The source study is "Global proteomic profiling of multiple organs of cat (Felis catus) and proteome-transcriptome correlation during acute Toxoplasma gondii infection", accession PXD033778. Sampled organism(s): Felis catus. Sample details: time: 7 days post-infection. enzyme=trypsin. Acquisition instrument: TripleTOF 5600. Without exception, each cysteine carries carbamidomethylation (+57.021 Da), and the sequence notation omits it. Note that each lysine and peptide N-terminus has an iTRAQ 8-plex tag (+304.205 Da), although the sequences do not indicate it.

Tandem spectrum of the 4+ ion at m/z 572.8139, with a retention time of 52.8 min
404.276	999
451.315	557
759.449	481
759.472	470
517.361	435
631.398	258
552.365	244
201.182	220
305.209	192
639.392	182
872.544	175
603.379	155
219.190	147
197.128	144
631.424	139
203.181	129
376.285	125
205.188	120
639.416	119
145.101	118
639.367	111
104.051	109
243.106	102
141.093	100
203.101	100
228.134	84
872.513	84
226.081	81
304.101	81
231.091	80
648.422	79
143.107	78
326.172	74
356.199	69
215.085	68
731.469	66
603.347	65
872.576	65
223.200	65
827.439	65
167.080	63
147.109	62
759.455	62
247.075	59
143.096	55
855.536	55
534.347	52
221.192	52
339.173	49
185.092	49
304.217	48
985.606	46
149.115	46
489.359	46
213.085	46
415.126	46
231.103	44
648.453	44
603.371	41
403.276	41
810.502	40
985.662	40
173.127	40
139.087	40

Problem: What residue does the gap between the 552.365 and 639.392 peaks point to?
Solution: Observed difference: 87.027. Matching residue: serine (S). Residue mass: 87.032.

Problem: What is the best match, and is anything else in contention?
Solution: VINQILTEMDGMSTK - firm

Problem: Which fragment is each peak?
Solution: 404.276: b(1), 451.315: y(1), 759.472: b(4), 517.361: b(2), 631.398: b(3), 552.365: y(2), 305.209: tag ion, 639.392: y(3), 872.544: b(5), 376.285: a(1), 104.051: imm(M), 243.106: int(NQ), 228.134: int(IN), 731.469: a(4), 827.439: y(5), 247.075: int(MD), 855.536: b(5)-NH3, 534.347: y(2)-H2O, 489.359: a(2)

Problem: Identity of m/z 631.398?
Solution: At m/z 631.398 the ion is b(3), which denotes the first 3 residues (VIN), charge 1+.

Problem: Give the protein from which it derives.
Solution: Transitional endoplasmic reticulum ATPase (VCP, A0ABI7XMA1), residues 593 to 607.